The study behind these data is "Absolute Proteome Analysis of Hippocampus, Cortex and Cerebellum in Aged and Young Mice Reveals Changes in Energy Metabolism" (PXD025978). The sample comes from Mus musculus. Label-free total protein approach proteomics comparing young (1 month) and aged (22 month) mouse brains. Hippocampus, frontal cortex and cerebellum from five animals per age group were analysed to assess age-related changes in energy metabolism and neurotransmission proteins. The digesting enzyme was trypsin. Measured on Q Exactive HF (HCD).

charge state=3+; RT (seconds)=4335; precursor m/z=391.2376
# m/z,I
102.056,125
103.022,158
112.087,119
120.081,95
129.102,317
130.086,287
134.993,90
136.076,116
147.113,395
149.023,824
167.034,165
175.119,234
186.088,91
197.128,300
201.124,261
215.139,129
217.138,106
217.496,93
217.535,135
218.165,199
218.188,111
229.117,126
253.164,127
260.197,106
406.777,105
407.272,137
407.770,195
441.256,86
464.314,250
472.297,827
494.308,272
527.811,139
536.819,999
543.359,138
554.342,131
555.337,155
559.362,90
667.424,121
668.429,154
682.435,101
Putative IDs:
- VEMLRLALAR: confident
Mods: none
Formula: C51H94N16O13S
Precursor error: +0.2 ppm
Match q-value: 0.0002
Source protein: Nuclear pore complex protein Nup85 (Nup85, Q8R480)
Species: Mus musculus
Residues whose order the peaks leave open: L4-R5, L6-A9
Marked peaks: 102.056 [imm E], 112.087 [imm R-NH3], 175.119 [y1], 201.124 [a2], 229.117 [b2], 406.777 [y7++], 472.297 [y8++], 527.811 [y9-H2O++], 536.819 [y9++], 543.359 [y5], 682.435 [y6-NH3]